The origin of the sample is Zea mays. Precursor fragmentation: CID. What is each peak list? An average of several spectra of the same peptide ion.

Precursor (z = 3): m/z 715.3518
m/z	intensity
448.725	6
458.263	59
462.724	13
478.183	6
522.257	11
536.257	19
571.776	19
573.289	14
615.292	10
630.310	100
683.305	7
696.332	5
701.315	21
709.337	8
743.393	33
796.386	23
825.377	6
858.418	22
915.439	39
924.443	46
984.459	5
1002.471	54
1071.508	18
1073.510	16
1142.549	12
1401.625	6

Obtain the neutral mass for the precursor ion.
It comes to 2143.034 Da, via (m/z − 1.00728) × 3.

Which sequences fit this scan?
VEGHPYLQFASGDIGDPSVR
Assignment confidence: very high
Could also be: -

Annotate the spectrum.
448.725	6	n/a
458.263	59	y4
462.724	13	b8++
478.183	6	n/a
522.257	11	n/a
536.257	19	b9++
571.776	19	b10++
573.289	14	y5
615.292	10	b11++
630.310	100	y6
683.305	7	b6
696.332	5	n/a
701.315	21	b13++
709.337	8	prec-H2O+++
743.393	33	y7
796.386	23	b7
825.377	6	n/a
858.418	22	y8
915.439	39	y9
924.443	46	b8
984.459	5	y10-H2O
1002.471	54	y10
1071.508	18	b9
1073.510	16	y11
1142.549	12	b10
1401.625	6	b13

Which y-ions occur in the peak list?
y4, y5, y6, y7, y8, y9, y10 and y11.